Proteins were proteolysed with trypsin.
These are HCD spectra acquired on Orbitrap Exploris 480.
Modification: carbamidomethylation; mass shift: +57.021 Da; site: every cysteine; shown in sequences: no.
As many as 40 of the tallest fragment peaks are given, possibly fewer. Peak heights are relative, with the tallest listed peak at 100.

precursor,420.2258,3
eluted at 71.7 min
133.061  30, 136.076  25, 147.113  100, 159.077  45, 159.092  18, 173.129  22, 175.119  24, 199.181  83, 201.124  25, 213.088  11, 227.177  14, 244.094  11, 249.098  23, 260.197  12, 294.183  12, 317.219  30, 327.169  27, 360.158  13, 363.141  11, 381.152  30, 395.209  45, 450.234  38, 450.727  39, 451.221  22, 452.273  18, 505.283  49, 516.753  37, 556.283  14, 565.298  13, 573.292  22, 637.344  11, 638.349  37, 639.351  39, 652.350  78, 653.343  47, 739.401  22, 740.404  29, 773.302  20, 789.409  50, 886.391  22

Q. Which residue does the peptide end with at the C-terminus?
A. K (lysine).

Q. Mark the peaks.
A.
y1 +K	147.113
y2 +L	260.197
y3 +G	317.219
y5 +GM	505.283
y6 +F	652.350
y7 +H	789.409
y7++	395.209
y9++ +DQ	516.753
y10++ +L	573.292
b2 +LL	227.177
y8-NH3++	450.727
a2	199.181
internal DQ	244.094
internal DQH	381.152

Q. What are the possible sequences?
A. {"LLDQHFGMGLK": "99%"}